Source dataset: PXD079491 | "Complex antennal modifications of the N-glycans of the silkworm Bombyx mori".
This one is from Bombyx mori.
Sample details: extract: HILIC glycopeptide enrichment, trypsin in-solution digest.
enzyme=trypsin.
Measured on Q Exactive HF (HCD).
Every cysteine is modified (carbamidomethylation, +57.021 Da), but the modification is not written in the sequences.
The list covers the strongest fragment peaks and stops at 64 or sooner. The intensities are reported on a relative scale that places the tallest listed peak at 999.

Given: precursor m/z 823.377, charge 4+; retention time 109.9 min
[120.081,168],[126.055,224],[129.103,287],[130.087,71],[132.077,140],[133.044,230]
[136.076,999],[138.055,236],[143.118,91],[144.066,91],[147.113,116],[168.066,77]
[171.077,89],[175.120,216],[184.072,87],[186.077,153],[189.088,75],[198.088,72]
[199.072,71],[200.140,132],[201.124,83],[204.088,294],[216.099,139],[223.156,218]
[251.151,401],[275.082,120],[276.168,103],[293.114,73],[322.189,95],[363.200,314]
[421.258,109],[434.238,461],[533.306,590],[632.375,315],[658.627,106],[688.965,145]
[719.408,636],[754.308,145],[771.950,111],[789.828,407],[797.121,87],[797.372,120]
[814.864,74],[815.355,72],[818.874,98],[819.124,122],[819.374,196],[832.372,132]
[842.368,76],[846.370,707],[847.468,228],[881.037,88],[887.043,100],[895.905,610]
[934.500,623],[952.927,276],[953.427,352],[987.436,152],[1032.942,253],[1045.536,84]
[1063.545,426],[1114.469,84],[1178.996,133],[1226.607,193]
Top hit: HLAVCTCPSGHN[+0.9840]GDALVNCYESQSVVASTR
Reliability: 90%
PTMs: deamidation on N12; Molecular formula: C134H212N42O49S3; Backbone bonds with an ion: 20 of 29; Protein: Bm8 interacting protein 2d-4 (100500751, D5MTP5); Location: 394-423; Protein's organism: Bombyx mori; Precursor neutral mass: 3289.479 Da; Order not fixed by the main ion series: H1-L2, C5-C7, P8-D14
Ion assignments: {"133.04": "imm. C(cam)", "136.08": "imm. Y", "171.08": "internal ST-H2O", "175.12": "y1", "189.09": "internal ST", "198.09": "internal SQ-H2O", "216.10": "internal SQ", "223.16": "a2", "251.15": "b2", "275.08": "internal NC", "276.17": "y2", "293.11": "internal YE", "322.19": "b3", "363.20": "y3", "421.26": "b4", "434.24": "y4", "533.31": "y5", "632.38": "y6", "688.97": "b19+++", "719.41": "y7", "754.31": "b14++", "789.83": "b15++", "818.87": "prec-H2O++++", "819.12": "prec-NH3++++", "819.37": "prec-NH3++++ M+1", "842.37": "b7", "846.37": "b16++", "847.47": "y8", "887.04": "b24+++", "895.91": "b17++", "934.50": "y9", "952.93": "b18++", "953.43": "b18++ M+1", "1032.94": "b19++", "1045.54": "y10-H2O", "1063.55": "y10", "1114.47": "b20++", "1179.00": "b21++", "1226.61": "y11"}